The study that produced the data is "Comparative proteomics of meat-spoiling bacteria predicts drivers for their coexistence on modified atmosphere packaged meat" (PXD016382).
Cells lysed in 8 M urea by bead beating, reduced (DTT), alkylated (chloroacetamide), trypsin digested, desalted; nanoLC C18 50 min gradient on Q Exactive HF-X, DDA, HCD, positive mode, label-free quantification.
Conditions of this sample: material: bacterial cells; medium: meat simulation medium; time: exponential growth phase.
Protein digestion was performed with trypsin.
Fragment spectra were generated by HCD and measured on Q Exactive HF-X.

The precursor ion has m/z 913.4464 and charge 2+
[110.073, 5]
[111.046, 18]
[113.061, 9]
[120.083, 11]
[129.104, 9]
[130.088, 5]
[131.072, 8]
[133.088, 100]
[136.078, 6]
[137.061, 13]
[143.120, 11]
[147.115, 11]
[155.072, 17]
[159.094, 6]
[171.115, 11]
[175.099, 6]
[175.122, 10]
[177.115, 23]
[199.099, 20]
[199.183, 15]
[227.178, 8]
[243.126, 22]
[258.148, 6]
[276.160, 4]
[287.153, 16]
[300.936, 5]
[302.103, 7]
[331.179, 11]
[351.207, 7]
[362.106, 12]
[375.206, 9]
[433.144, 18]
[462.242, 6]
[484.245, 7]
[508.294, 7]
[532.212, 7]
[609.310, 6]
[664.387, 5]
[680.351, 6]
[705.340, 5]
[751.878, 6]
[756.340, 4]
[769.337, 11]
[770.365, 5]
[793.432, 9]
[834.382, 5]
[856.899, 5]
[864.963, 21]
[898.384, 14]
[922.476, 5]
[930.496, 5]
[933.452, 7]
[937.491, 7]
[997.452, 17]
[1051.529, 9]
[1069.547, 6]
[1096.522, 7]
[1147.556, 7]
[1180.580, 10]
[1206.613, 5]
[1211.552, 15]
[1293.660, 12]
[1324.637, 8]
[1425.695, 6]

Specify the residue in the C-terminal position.
Residue: arginine (R).

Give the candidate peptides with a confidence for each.
#1 GIETTLDVVEGM[+15.9949]QFDR [0.99]

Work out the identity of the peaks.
{"120.083": "imm(F)", "143.120": "a2", "171.115": "b2", "175.122": "y1", "484.245": "b5-H2O", "705.340": "y6-CH4SO", "769.337": "y6", "834.382": "y7-CH4SO", "898.384": "y7", "933.452": "y8-CH4SO", "997.452": "y8", "1096.522": "y9", "1147.556": "y10-CH4SO", "1211.552": "y10", "1324.637": "y11", "1425.695": "y12"}